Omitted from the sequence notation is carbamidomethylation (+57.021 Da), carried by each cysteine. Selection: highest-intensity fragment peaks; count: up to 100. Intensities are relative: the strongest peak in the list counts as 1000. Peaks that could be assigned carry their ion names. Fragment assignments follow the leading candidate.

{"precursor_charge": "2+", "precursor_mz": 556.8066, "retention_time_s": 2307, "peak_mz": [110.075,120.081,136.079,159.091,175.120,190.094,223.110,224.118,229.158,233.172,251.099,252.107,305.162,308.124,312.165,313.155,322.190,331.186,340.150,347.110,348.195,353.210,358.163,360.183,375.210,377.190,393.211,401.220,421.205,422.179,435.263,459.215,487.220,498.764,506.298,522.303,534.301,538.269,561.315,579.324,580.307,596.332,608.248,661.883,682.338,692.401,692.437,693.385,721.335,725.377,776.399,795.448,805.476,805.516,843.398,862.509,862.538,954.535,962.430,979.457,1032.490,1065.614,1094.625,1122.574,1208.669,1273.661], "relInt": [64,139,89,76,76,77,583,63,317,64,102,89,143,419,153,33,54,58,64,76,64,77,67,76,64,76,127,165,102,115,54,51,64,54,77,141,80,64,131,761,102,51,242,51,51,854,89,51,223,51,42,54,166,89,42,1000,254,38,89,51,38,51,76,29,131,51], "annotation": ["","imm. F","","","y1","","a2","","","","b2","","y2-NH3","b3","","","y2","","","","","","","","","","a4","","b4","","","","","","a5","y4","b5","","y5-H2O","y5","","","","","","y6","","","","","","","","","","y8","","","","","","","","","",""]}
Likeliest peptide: SYGLLGSIFR
ID confidence: firm
Other candidates: none
Mods: none
Monoisotopic mass: 1111.6026 Da
Mass error: -3.5 ppm
Intensity explained: 53%
Order taken from the database: S1-Y2, S7-I8

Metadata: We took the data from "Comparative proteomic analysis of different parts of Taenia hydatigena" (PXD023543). Species sampled: Taenia hydatigena. Enzymatic digestion was performed using trypsin. The instrument in this experiment was TripleTOF 5600.